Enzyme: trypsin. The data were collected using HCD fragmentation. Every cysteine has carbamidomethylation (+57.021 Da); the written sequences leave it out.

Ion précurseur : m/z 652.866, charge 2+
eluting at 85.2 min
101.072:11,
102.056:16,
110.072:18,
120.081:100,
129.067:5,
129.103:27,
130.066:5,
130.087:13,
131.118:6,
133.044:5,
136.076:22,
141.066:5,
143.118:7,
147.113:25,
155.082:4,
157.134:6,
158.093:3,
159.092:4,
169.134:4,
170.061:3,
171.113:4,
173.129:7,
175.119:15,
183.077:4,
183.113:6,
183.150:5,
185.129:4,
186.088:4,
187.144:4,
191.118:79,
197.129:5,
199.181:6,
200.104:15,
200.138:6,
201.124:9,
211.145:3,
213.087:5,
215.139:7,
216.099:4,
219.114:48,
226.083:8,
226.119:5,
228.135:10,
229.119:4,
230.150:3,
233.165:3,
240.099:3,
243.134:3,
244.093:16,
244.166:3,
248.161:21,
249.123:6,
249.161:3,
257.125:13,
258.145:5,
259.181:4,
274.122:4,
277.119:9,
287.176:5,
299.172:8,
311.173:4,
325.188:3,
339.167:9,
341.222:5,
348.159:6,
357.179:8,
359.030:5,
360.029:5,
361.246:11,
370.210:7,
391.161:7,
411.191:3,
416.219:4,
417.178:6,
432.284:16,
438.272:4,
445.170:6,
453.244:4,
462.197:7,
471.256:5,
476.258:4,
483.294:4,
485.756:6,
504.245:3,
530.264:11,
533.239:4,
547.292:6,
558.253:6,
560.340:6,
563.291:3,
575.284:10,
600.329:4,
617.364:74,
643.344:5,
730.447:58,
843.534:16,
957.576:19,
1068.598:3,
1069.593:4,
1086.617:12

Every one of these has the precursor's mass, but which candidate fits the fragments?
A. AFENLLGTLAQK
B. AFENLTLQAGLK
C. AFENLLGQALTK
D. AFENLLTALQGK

C

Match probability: 0.99
Assignments:
mz,ion
101.07,immonium Q
102.06,immonium E
120.08,immonium F
129.10,y_1-H2O
130.09,y_1-NH3
143.12,LG-CO internal
147.11,y_1
157.13,AL-CO internal
158.09,GQ-CO internal
171.11,LG internal
185.13,AL internal
186.09,GQ internal
187.14,LT-CO internal
191.12,a_2
197.13,LT-H2O internal
200.10,QA internal
200.14,NL-CO internal
215.14,LT internal
216.10,EN-CO internal
219.11,b_2
226.08,EN-H2O internal
228.14,NL internal
230.15,y_2-H2O
244.09,EN internal
248.16,y_2
249.12,FE-CO internal
257.13,GQA internal
277.12,FE internal
299.17,LGQ internal
339.17,ENL-H2O internal
341.22,NLL internal
348.16,b_3
357.18,ENL internal
361.25,y_3
370.21,LGQA internal
391.16,FEN internal
432.28,y_4
445.17,b_4-NH3
462.20,b_4
504.25,FENL internal
547.29,a_5
558.25,b_5-NH3
560.34,y_5
575.28,b_5
617.36,y_6
730.45,y_7
843.53,y_8
957.58,y_9
1068.60,y_10-H2O
1069.59,y_10-NH3
1086.62,y_10